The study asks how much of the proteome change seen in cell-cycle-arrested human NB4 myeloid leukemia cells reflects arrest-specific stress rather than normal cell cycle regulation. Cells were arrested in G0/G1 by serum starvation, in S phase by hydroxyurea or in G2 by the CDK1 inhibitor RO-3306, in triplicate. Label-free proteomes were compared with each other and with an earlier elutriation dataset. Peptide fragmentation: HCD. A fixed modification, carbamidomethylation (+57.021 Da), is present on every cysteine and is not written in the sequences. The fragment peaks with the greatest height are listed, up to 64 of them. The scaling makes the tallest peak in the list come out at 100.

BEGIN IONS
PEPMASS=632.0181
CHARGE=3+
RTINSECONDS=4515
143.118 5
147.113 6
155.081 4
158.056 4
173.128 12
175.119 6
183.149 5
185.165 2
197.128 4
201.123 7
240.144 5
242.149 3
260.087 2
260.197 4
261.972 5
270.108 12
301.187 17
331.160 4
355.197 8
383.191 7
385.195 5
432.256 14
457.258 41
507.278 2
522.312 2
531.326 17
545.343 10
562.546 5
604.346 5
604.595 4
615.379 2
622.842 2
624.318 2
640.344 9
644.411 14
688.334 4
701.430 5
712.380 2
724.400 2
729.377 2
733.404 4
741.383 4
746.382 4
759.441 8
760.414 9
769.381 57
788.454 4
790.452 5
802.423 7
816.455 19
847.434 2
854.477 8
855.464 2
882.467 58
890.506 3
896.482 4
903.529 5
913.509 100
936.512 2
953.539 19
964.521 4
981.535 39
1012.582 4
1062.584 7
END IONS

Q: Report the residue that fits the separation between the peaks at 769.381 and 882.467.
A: It works out to 113.086, which fits leucine or isoleucine (L/I) (residue mass 113.084).

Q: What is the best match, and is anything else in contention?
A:
  RPIASDEIVPGDIVSIGR, probability 0.99

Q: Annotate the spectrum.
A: 175.119 = y_1 | 432.256 = y_4 | 531.326 = y_5 | 644.411 = y_6 | 759.441 = y_7 | 816.455 = y_8 | 913.509 = y_9 | 457.258 = y_9²⁺ | 1012.582 = y_10 | 640.344 = b_6 | 769.381 = b_7 | 385.195 = b_7²⁺ | 882.467 = b_8 | 981.535 = b_9 | 896.482 = y_9-NH3 | 964.521 = b_9-NH3 | 741.383 = a_7 | 854.477 = a_8 | 953.539 = a_9 | 155.081 = internal PG | 173.128 = internal SI-CO | 197.128 = internal VP | 201.123 = internal SI | 270.108 = internal PGD | 383.191 = internal PGDI

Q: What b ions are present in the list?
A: b6, b7, b8 and b9.

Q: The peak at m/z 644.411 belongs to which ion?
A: The peak at m/z 644.411 is the ion y_6, which here means the last 6 residues (IVSIGR), charge 1+.

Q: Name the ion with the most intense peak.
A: The peak at m/z 913.509 is the ion y_9, which here means the last 9 residues (PGDIVSIGR), charge 1+.

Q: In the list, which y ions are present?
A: y1, y4, y5, y6, y7, y8, y9 and y10.